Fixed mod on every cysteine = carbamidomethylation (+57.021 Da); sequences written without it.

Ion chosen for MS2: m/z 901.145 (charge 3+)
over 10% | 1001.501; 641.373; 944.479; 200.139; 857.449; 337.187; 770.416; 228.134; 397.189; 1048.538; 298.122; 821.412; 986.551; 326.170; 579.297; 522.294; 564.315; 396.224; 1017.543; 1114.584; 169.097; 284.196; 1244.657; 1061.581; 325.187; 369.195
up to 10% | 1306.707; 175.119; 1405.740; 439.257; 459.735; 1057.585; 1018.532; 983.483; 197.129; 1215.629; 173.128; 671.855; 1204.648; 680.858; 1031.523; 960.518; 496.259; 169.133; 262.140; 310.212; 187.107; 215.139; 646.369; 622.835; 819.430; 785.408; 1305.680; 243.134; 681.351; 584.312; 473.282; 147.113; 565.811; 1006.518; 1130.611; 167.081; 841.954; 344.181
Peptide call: NLPAPAPASASAPVLETLGSSEPAGGALR (0.99)
Modifications: none
Molecular formula: C117H193N33O40
Calculated monoisotopic mass: 2700.4083 Da
Explained intensity: 64%
Order not shown by the fragments: N1-L2, P5-A6, P7-S9, A10-A12, P13-V14, L15-E16, P23-A24, G25-L28
Fragment assignments:
175.119: y1
473.282: y5
641.373: y7
770.416: y8
857.449: y9
944.479: y10
1001.501: y11
1114.584: y12
1215.629: y13
228.134: b2
325.187: b3
396.224: b4
564.315: b6
819.430: b9
1048.538: b12
1244.657: b14
983.483: y11-18
1031.523: b12-17
200.139: a2
169.097: int(PA)
169.133: int(PV-28)
197.129: int(PV)
215.139: int(TL)
243.134: int(LE)
310.212: int(PVL)
326.170: int(LET-18)
337.187: int(PAPA)
344.181: int(LET)
439.257: int(PVLE)

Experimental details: The sample material stems from Homo sapiens. The sample: material: colorectal tissue, microdissected cells (FFPE); clinical group: normal mucosa. Peptides were fragmented with HCD.